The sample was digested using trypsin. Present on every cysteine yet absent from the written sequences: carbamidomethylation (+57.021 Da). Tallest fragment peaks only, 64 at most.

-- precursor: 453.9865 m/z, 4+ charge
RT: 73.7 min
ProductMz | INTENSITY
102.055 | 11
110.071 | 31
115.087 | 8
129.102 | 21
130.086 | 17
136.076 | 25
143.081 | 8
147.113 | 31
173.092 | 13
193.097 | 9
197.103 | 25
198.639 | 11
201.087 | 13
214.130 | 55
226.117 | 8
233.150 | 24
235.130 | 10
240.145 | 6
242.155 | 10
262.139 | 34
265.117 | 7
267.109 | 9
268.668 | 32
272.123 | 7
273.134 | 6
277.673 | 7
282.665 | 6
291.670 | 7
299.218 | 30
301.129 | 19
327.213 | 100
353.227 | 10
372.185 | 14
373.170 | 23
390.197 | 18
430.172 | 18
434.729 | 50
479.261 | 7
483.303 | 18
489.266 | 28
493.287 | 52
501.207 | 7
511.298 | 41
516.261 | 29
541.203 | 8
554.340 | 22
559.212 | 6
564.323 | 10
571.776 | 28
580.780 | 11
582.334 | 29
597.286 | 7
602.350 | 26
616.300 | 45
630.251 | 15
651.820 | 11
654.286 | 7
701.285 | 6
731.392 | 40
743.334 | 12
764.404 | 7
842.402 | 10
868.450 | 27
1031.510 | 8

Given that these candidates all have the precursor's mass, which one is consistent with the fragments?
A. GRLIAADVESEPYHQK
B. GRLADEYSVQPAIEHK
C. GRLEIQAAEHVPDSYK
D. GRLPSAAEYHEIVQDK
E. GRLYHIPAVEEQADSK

D, sequence GRLPSAAEYHEIVQDK. Match counts for b and y ions: 3 for A, 3 for B, 3 for C, 18 for D and 3 for E.

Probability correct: 0.99
Peaks accounted for:
102.055  immonium E
110.071  immonium H
115.087  AA-CO internal
129.102  y1-H2O
130.086  y1-NH3
136.076  immonium Y
143.081  AA internal
147.113  y1
173.092  AE-CO internal
197.103  b2-NH3
201.087  AE internal
214.130  b2
262.139  y2
267.109  HE internal
272.123  AAE internal
273.134  YH-CO internal
282.665  b6-H2O 2+
291.670  b6 2+
299.218  a3
301.129  YH internal
327.213  b3
372.185  y3-H2O
373.170  y3-NH3
390.197  y3
430.172  EYH internal
434.729  y7 2+
479.261  HEIV internal
483.303  a5
489.266  y4
493.287  b5-H2O
501.207  AEYH internal
511.298  b5
516.261  y8 2+
554.340  a6
559.212  EYHE internal
564.323  b6-H2O
571.776  y9-H2O 2+
580.780  y9 2+
582.334  b6
597.286  b11-H2O 2+
602.350  y5
616.300  y10 2+
651.820  y11 2+
731.392  y6
764.404  b8-H2O
868.450  y7
1031.510  y8